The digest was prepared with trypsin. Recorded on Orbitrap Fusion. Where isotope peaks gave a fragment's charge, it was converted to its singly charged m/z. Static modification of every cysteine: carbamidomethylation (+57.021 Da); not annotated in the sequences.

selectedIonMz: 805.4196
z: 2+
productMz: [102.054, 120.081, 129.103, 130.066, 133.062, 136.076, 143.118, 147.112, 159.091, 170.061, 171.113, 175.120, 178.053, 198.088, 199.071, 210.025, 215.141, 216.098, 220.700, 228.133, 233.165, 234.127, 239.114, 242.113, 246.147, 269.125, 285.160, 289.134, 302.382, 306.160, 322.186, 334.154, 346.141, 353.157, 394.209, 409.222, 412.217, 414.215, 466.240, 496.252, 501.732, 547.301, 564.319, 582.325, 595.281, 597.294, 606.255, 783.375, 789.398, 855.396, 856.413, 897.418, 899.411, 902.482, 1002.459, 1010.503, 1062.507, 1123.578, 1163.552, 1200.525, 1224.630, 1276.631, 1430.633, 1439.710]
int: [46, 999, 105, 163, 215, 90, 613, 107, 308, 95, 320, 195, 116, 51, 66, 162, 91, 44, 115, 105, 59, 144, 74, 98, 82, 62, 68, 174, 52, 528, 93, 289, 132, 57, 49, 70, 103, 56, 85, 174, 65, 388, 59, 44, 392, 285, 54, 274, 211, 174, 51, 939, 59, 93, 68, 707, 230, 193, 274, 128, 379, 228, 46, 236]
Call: AVGGTTLINWTSSFR
Estimated confidence: 99%
Precursor mass error: -0.8 ppm
Share of listed intensity explained: 51%
Cleavages seen: 13 of 14
Observed mass: 1608.825 Da
Order not shown by the fragments: A1-V2
Annotation:
175.120	y1
322.186	y2
409.222	y3
496.252	y4
597.294	y5
783.375	y6
897.418	y7
1010.503	y8
1123.578	y9
1224.630	y10
1439.710	y13
171.113	b2
228.133	b3
285.160	b4
582.325	b7-18
143.118	a2
198.088	int GGT-18
216.098	int GGT
414.215	int INW
120.081	F immonium
159.091	W immonium